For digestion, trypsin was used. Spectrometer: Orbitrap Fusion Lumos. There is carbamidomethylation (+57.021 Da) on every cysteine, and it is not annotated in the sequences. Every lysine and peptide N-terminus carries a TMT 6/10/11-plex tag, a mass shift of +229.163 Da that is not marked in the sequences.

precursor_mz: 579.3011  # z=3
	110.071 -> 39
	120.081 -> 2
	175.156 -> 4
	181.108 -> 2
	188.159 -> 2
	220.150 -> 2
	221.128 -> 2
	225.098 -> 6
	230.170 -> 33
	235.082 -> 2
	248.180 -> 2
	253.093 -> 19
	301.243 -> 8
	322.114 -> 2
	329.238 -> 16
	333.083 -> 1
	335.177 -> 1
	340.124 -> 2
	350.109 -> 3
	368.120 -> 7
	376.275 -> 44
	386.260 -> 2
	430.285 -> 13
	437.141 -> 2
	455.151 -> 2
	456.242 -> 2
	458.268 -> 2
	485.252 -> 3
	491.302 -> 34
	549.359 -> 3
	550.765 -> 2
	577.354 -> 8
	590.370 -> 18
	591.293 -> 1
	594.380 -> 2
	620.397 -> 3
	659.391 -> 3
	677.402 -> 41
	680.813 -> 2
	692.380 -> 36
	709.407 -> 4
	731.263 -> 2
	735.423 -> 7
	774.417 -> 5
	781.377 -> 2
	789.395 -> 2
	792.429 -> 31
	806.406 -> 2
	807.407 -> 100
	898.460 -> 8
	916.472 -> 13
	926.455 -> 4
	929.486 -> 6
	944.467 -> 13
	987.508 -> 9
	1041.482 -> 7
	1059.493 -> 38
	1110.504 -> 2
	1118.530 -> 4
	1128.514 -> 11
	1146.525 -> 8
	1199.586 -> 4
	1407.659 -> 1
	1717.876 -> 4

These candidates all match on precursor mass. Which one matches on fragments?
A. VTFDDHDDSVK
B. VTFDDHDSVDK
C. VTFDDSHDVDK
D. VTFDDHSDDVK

VTFDDHDSVDK (B).

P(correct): 99%
Assignments: 376.275 is y1, 491.302 is y2, 590.370 is y3, 677.402 is y4, 792.429 is y5, 929.486 is y6, 1407.659 is y10, 329.238 is b1, 430.285 is b2, 577.354 is b3, 692.380 is b4, 807.407 is b5, 944.467 is b6, 1059.493 is b7, 1146.525 is b8, 680.813 is b10^2, 659.391 is y4-H2O, 774.417 is y5-H2O, 456.242 is y6-H2O^2, 789.395 is b5-H2O, 926.455 is b6-H2O, 1041.482 is b7-H2O, 1128.514 is b8-H2O, 301.243 is a1, 549.359 is a3, 916.472 is a6, 1118.530 is a8, 225.098 is internal DH-CO, 253.093 is internal DH, 322.114 is internal HDS-H2O, 340.124 is internal HDS, 368.120 is internal DDH, 455.151 is internal DHDS, 110.071 is imm. H, 120.081 is imm. F, 230.170 is whole tag